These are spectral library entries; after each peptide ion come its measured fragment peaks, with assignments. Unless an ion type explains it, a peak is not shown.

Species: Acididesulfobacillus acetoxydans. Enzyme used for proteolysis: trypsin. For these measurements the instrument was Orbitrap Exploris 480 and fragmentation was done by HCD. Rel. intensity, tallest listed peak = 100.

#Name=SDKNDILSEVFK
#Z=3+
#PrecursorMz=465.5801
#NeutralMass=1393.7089
120.082[22] [Imm-F];
129.103[53] [y1-H2O];
147.114[17] [y1];
201.124[7] [internal LS];
217.084[14] [internal SE];
276.172[9] [y2-H2O];
280.621[16] [b5++];
294.183[32] [y2];
316.154[22] [internal SEV];
358.177[8] [internal DKN];
393.253[26] [y3];
445.201[7] [b4];
471.262[9] [internal KNDI];
522.295[14] [y4];
560.233[100] [b5];
609.328[78] [y5];
656.298[11] [b6-NH3];
673.315[36] [b6];
722.410[66] [y6]
END
Confidence in the match: 99%